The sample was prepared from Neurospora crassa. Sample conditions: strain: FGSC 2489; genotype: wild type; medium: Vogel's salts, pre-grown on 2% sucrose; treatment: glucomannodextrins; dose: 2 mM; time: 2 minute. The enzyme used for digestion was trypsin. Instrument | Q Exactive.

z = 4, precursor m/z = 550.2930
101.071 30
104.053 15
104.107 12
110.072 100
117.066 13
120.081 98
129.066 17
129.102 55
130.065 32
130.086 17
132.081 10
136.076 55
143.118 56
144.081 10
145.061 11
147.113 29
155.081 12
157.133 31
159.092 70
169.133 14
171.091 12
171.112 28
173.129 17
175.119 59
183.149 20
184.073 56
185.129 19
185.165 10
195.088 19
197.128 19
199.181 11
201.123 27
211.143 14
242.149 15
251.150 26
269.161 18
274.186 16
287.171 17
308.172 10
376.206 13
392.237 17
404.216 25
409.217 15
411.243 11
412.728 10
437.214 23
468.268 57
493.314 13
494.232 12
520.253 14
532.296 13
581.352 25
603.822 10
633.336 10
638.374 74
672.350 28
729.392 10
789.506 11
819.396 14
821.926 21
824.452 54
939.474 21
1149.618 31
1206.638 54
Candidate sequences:
1) GAIGSGIADLHGPLDWGLGHVR | 99%
Modified residues: none | Calculated mass: 2197.1392 Da | Share of listed intensity explained: 60% | Bonds covered: 14 of 21 | Order not fixed by the main ion series: G1-A2, G4-I7, A8-L10, P13-L14
What each peak is:
101.071 30 a2
104.053 15 n/a
104.107 12 n/a
110.072 100 immonium H
117.066 13 int GS-CO
120.081 98 n/a
129.066 17 b2
129.102 55 n/a
130.065 32 n/a
130.086 17 n/a
132.081 10 n/a
136.076 55 n/a
143.118 56 int IG-CO
144.081 10 n/a
145.061 11 int GS
147.113 29 n/a
155.081 12 int GP
157.133 31 int AI-CO
159.092 70 immonium W
169.133 14 n/a
171.091 12 n/a
171.112 28 int IG
173.129 17 n/a
175.119 59 y1
183.149 20 int PL-CO
184.073 56 n/a
185.129 19 int AI
185.165 10 n/a
195.088 19 int HG
197.128 19 n/a
199.181 11 n/a
201.123 27 n/a
211.143 14 int PL
242.149 15 b3
251.150 26 int LH
269.161 18 n/a
274.186 16 y2
287.171 17 n/a
308.172 10 int LHG
376.206 13 n/a
392.237 17 n/a
404.216 25 y7-NH3++
409.217 15 n/a
411.243 11 y3
412.728 10 y7++
437.214 23 int ADLH
468.268 57 y4
493.314 13 n/a
494.232 12 n/a
520.253 14 n/a
532.296 13 n/a
581.352 25 y5
603.822 10 y11++
633.336 10 n/a
638.374 74 y6
672.350 28 y12++
729.392 10 n/a
789.506 11 n/a
819.396 14 n/a
821.926 21 y15++
824.452 54 y7
939.474 21 y8
1149.618 31 y10
1206.638 54 y11